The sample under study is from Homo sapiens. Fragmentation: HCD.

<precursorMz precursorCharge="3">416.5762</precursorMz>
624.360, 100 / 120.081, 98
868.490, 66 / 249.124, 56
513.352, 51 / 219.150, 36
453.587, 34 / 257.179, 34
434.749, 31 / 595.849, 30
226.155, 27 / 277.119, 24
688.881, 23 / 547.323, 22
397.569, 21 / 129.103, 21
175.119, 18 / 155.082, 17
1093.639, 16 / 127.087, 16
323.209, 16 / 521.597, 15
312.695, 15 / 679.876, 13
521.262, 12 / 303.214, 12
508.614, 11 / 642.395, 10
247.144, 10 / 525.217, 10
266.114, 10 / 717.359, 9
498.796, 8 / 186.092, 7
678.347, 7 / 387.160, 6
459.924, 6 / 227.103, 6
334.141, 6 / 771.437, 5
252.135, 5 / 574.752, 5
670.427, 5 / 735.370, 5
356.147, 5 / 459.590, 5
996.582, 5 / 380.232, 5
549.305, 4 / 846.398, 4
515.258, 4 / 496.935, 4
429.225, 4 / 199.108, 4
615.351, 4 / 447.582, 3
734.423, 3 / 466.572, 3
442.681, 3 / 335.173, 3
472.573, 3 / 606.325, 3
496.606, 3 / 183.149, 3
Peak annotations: 175.119 = y1, 303.214 = y2, 513.352 = y4, 257.179 = y4^2+, 642.395 = y5, 771.437 = y6, 868.490 = y7, 434.749 = y7^2+, 996.582 = y8, 498.796 = y8^2+, 1093.639 = y9, 547.323 = y9^2+, 595.849 = y10^2+, 397.569 = y10^3+, 155.082 = b2, 252.135 = b3, 380.232 = b4, 606.325 = b6, 735.370 = b7, 312.695 = y5-18^2+, 717.359 = b7-18, 127.087 = a2, 624.360 = precursor^2+, 323.209 = internal PPK, 356.147 = internal PEE, 549.305 = internal PPKPE, 678.347 = internal PPKPEE
Interpretation: GPPKPEEPLKR, probability 99%
Modifications: none
Monoisotopic mass: 1246.7034 Da
Bonds covered: 9 of 10
Source protein: Neutral cholesterol ester hydrolase 1 (NCEH1, Q6PIU2)
Location: 97-107
Neutral mass: 1246.707 Da
Residues the ladder does not order: P8-L9